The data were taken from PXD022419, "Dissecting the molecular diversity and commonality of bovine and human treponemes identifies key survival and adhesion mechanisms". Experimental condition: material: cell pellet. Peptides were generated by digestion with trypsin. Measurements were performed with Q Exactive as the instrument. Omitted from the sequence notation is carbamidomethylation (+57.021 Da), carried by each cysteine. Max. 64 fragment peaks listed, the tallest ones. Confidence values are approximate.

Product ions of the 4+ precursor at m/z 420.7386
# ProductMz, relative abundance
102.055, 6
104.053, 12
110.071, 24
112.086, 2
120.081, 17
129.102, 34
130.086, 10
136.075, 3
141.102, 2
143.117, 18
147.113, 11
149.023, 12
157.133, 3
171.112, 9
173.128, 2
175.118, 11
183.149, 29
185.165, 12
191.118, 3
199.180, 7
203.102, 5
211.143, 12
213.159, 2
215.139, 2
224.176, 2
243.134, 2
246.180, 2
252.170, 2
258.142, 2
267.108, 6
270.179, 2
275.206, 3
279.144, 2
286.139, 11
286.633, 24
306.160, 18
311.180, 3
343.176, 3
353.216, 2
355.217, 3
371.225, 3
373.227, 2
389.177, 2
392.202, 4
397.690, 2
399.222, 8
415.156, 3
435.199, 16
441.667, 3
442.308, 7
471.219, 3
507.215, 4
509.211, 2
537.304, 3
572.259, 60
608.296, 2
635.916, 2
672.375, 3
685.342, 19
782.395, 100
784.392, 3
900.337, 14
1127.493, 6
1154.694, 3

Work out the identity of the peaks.
175.118: y1 +R
306.160: y2 +M
435.199: y3 +E
572.259: y4 +H
286.633: y4 2+
685.342: y5 +I
343.176: y5 2+
782.395: y6 +P
373.227: b3 +MKL
672.375: b6 +ELG
355.217: b3-H2O
143.117: internal LG-CO
171.112: internal LG
183.149: internal IP-CO
211.143: internal IP
215.139: internal LE-CO
243.134: internal LE
267.108: internal HE
353.216: internal KLE-H2O
371.225: internal KLE
102.055: E immonium
104.053: M immonium
110.071: H immonium
112.086: R-NH3 immonium

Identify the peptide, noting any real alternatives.
MKLELGIIPIHEMR (almost certain, 99%)

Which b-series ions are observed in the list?
b3 and b6.

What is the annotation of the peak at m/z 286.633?
m/z 286.633, ion y4 2+, the last 4 residues (HEMR), charge 2+.

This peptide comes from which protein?
Glycine reductase complex component B alpha and beta (HMPREF9195_00487, A0AA87TFS1, Treponema medium), residues 1 to 14.